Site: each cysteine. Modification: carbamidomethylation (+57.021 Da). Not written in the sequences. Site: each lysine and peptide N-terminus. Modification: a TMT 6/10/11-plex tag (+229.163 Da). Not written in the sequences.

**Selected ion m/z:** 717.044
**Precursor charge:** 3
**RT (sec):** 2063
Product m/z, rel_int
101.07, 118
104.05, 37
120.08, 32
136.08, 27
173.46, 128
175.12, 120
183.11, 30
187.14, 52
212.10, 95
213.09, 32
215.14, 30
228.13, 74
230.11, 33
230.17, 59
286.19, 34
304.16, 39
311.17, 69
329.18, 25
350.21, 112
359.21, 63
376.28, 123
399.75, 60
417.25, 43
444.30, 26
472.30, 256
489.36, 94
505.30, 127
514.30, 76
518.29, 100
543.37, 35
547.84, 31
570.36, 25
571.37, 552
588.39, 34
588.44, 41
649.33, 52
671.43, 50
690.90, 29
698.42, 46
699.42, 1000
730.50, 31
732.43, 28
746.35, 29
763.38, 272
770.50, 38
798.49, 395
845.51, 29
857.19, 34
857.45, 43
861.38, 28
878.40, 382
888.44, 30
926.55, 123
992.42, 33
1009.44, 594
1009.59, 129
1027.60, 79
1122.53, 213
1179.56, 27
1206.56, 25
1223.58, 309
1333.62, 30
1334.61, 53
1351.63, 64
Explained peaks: 699.42 b4 | 1009.44 y8 | 571.37 b3 | 798.49 b5 | 878.40 y7 | 1223.58 y10 | 763.38 y6 | 472.30 b2 | 1122.53 y9 | 1009.59 b7-H2O | 926.55 b6 | 175.12 y1 | 101.07 immonium Q | 518.29 y4 | 212.10 internal-QT-H2O | 1027.60 b7 | 228.13 internal-VQ | 311.17 internal-VQT-H2O | 1351.63 y11 | 359.21 b1 | 230.17 tag ion | 1334.61 y11-NH3 | 187.14 internal-TL-CO | 649.33 y5 | 671.43 a4 | 417.25 y3 | 304.16 y2 | 770.50 a5 | 104.05 immonium M | 543.37 a3 | 230.11 internal-QT | 992.42 y8-NH3 | 1333.62 y11-H2O | 215.14 internal-TL | 746.35 y6-NH3 | 861.38 y7-NH3 | 444.30 a2 | 329.18 internal-VQT
Proposed peptide: ELVQVQTLMDNMTLER
Match probability: 99%
Other candidates: n/a
PTMs: only the fixed ones
Elemental formula: C88[13C]4H158N23[15N]O30S2
Monoisotopic mass: 2148.1122 Da
Protein: Early endosome antigen 1 (EEA1, Q15075)
Taxon: Homo sapiens
Precursor neutral mass: 2148.110 Da
Order not fixed by the main ion series: none

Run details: Source species: Homo sapiens. Experimental condition: material: sperm from semen; clinical group: normal. Enzyme: trypsin. The peptide ions were fragmented by HCD; the mass spectrometer was Orbitrap Fusion.